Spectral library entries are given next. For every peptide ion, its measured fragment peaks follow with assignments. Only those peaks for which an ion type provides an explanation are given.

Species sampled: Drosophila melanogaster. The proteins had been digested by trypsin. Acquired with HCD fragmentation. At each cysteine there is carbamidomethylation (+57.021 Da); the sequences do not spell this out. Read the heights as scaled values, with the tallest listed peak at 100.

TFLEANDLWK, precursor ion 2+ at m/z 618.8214
[988.5162, 31.98] (y8)
[875.4274, 20.83] (y7)
[857.4221, 4.66] (y7-H2O)
[746.3856, 25.20] (y6)
[675.3506, 4.56] (y5)
[561.3046, 2.24] (y4)
[446.2769, 5.80] (y3)
[430.1590, 3.31] (internal-EAND)
[414.1995, 3.74] (internal-ANDL)
[362.2086, 2.63] (b3)
[333.1936, 13.55] (y2)
[300.1717, 2.59] (internal-LW)
[249.1245, 28.76] (b2)
[243.1350, 6.21] (internal-LE)
[229.1190, 2.61] (internal-DL)
[221.1295, 100.00] (a2)
[215.1400, 8.76] (internal-LE-CO)
[201.1241, 2.22] (internal-DL-CO)
[159.0926, 9.22] (Imm-W)
[147.1136, 8.56] (y1)
[130.0870, 3.65] (y1-NH3)
[129.1030, 14.26] (y1-H2O)
[120.0815, 29.08] (Imm-F)
[102.0559, 2.42] (Imm-E)
Est. probability: 99%

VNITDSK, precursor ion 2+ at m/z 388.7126
[677.3493, 60.16] (y6)
[660.3231, 39.18] (y6-NH3)
[563.3060, 48.83] (y5)
[450.2218, 52.88] (y4)
[349.1735, 19.80] (y3)
[234.1459, 64.11] (y2)
[216.1355, 9.48] (y2-H2O)
[214.1198, 44.85] (b2)
[197.0931, 16.06] (b2-NH3)
[186.1246, 11.68] (a2)
[147.1135, 54.98] (y1)
[130.0871, 29.08] (y1-NH3)
[129.1030, 100.00] (y1-H2O)
Est. probability: 99%

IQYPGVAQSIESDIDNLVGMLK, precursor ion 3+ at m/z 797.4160
[1333.6656, 36.54] (y12)
[1315.6555, 15.28] (y12-H2O)
[1204.6270, 36.95] (y11)
[944.4896, 14.99] (b9)
[926.4750, 18.27] (b9-H2O)
[889.4865, 58.06] (y8)
[774.4598, 19.51] (y7)
[729.3987, 16.56] (b7)
[658.3583, 50.23] (b6)
[547.3287, 34.00] (y5)
[453.2493, 17.33] (internal-PGVAQ)
[448.2615, 69.15] (y4)
[405.2149, 34.98] (b3)
[391.2388, 21.01] (y3)
[260.1982, 33.44] (y2)
[254.1509, 14.59] (internal-PGV)
[242.1512, 100.00] (b2)
[229.1191, 30.95] (internal-DI)
[225.1244, 13.02] (b2-NH3)
[201.1247, 41.38] (internal-SI)
[200.1035, 11.90] (internal-AQ)
[173.1292, 15.18] (internal-SI-CO)
[171.1139, 11.81] (internal-VA)
[147.1135, 45.41] (y1)
[143.1184, 16.62] (internal-VA-CO)
[136.0762, 33.80] (Imm-Y)
[130.0869, 22.37] (y1-NH3)
[129.1029, 31.65] (y1-H2O)
[104.0536, 46.80] (Imm-M)
[101.0717, 15.17] (Imm-Q)
Est. probability: 99%